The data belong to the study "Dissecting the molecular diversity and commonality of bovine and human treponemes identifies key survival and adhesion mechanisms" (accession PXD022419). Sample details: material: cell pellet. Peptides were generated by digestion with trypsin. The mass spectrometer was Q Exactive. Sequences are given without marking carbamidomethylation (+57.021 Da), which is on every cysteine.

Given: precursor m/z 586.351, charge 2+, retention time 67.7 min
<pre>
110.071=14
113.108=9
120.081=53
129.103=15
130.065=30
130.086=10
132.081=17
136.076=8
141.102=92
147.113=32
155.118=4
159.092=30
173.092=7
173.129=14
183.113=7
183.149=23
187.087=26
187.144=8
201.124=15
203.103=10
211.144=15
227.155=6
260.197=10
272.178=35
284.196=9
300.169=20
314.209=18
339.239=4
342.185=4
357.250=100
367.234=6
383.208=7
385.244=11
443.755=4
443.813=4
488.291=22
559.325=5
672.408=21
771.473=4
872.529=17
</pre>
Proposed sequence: LWTVLAMPIK (99%)
PTMs: none; Formula: C57H94N12O12S; Monoisotopic mass: 1170.6835 Da; Observed mass: 1170.687 Da; Stretches of unproven order: L1-W2
Matched peaks: 129.103 = y1-H2O, 130.086 = y1-NH3, 147.113 = y1, 159.092 = imm(W), 173.129 = TV-CO internal, 183.113 = TV-H2O internal, 183.149 = PI-CO internal, 201.124 = TV internal, 211.144 = PI internal, 260.197 = y2, 272.178 = a2, 284.196 = VLA internal, 300.169 = b2, 314.209 = TVL internal, 339.239 = y3-H2O, 342.185 = MPI internal, 357.250 = y3, 383.208 = b3-H2O, 385.244 = TVLA internal, 488.291 = y4, 559.325 = y5, 672.408 = y6, 771.473 = y7, 872.529 = y8